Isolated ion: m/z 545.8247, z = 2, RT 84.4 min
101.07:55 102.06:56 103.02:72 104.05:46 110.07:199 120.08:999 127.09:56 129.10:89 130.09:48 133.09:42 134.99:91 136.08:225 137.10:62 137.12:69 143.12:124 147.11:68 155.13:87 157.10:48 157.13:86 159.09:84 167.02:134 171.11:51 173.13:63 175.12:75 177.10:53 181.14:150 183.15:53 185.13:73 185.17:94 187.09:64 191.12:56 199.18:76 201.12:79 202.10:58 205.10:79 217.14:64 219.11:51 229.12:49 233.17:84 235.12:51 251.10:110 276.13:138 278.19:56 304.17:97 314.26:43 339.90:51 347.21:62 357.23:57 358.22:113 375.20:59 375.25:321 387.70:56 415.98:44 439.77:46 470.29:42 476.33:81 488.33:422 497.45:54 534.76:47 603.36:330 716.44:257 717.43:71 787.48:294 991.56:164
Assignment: VGFALDLPPR(+6.02), 99%
PTMs: a heavy SILAC label on R10 | Monoisotopic mass: 1089.6278 Da | Precursor error: +6.4 ppm | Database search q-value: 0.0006 | Neutral mass: 1089.635 Da | Stretches of unproven order: none
Fragment annotation:
101.07 55 unknown
102.06 56 unknown
103.02 72 unknown
104.05 46 unknown
110.07 199 unknown
120.08 999 immonium F
127.09 56 unknown
129.10 89 a2
130.09 48 unknown
133.09 42 unknown
134.99 91 unknown
136.08 225 unknown
137.10 62 unknown
137.12 69 unknown
143.12 124 unknown
147.11 68 unknown
155.13 87 unknown
157.10 48 b2
157.13 86 AL-28 internal
159.09 84 unknown
167.02 134 unknown
171.11 51 unknown
173.13 63 unknown
175.12 75 unknown
177.10 53 GF-28 internal
181.14 150 y1
183.15 53 unknown
185.13 73 AL internal
185.17 94 unknown
187.09 64 unknown
191.12 56 FA-28 internal
199.18 76 unknown
201.12 79 LD-28 internal
202.10 58 unknown
205.10 79 GF internal
217.14 64 unknown
219.11 51 FA internal
229.12 49 LD internal
233.17 84 unknown
235.12 51 unknown
251.10 110 unknown
276.13 138 GFA internal
278.19 56 y2
304.17 97 b3
314.26 43 unknown
339.90 51 unknown
347.21 62 a4
357.23 57 y3-18
358.22 113 y3-17
375.20 59 b4
375.25 321 y3
387.70 56 unknown
415.98 44 unknown
439.77 46 unknown
470.29 42 unknown
476.33 81 unknown
488.33 422 y4
497.45 54 unknown
534.76 47 unknown
603.36 330 y5
716.44 257 y6
717.43 71 unknown
787.48 294 y7
991.56 164 y9

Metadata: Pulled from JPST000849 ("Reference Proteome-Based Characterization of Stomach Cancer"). Origin (species): Homo sapiens. Conditions of this sample: strain: SNU-16; material: cells; health: stomach cancer; fraction: fraction 6. The sample was digested using trypsin. Precursors were fragmented using HCD; instrument: Q Exactive.